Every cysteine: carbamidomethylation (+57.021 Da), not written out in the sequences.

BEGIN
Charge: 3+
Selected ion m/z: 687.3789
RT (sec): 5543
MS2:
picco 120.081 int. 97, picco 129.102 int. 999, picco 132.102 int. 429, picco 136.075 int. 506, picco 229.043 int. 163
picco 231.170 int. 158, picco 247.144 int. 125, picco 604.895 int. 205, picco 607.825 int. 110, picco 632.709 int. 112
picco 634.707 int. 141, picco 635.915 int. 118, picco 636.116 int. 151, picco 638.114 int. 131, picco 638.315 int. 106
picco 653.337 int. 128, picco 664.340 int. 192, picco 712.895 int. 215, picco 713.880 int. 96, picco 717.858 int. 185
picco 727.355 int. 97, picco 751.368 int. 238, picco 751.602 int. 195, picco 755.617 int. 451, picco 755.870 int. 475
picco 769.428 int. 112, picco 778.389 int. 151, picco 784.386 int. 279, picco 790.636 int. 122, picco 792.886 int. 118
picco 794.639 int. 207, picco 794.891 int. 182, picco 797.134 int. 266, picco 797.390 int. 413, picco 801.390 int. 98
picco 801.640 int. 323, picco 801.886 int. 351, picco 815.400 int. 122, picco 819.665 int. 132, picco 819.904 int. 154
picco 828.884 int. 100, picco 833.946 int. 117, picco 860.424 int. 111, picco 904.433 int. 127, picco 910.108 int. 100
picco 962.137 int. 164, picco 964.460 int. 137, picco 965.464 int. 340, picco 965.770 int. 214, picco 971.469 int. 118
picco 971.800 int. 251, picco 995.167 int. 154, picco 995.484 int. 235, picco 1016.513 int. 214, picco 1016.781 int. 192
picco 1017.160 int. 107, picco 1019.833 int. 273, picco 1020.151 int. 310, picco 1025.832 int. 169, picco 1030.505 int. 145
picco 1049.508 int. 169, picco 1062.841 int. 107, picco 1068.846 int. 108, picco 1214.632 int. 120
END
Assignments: {"136.075": "immonium Y", "231.170": "y2", "607.825": "b12++", "712.895": "b14++", "769.428": "b15++", "833.946": "b16++", "1214.632": "b12"}
Sequence: KLSITKQDDGGAPILEYIV
Estimated probability: 90%
Runners-up: none close
Calculated mass: 2059.1201 Da | Precursor error: -2.5 ppm | Explained intensity: 10% | Backbone bonds with an ion: 5 of 18 | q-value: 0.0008 | Order not shown by the fragments: K1-A12, P13-I14, I18-V19

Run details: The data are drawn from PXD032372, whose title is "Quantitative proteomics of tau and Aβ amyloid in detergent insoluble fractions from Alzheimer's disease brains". Derived from Homo sapiens. Recorded for this sample: material: frontal cortex; clinical group: Alzheimer's disease. Enzyme used for proteolysis: Lys-N. Instrument: Orbitrap Eclipse (fragmentation by HCD).